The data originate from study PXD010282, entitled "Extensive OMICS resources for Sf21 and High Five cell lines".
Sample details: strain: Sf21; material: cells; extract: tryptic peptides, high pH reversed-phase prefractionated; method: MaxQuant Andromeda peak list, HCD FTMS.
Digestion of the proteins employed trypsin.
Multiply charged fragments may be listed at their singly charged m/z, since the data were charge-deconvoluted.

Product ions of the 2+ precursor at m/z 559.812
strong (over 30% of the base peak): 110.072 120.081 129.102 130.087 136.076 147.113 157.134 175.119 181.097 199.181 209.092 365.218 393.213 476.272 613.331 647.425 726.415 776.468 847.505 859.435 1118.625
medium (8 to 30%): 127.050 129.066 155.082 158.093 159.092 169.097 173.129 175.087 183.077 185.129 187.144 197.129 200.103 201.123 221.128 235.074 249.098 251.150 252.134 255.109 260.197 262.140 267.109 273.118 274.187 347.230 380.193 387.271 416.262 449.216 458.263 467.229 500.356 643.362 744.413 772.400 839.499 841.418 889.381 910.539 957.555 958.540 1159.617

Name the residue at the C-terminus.
Residue: lysine (K).

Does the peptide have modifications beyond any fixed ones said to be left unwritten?
Yes, it is modified: cyclisation to pyroglutamate on the N-terminus.

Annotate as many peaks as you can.
y1 147.11
y2 260.20
y3 347.23
y4 476.27
y5 613.33
y6 726.42
y7 839.50
y8 910.54
b2 209.09
b4 393.21
b6 643.36
b7 772.40
b8 859.44
y1-H2O 129.10
y1-NH3 130.09
y4-H2O 458.26
b8-H2O 841.42
a2 181.10
a3 252.13
a4 365.22
precursor 1118.63
internal LHE 380.19
imm H 110.07

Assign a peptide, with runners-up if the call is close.
[Gln->pyro-Glu]-QPAILHESLK 99%

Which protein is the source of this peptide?
SWI/SNF-related matrix-associated actin-dependent regulator of chromatin subfamily A containing DEAD/H box 1 homolog (LOC118269232, A0A9R0D4N5, Spodoptera frugiperda), residues 331 to 340; number of other genes with the same peptide: 1.

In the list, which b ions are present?
b2, b4, b6, b7 and b8.

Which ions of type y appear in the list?
y1, y2, y3, y4, y5, y6, y7 and y8.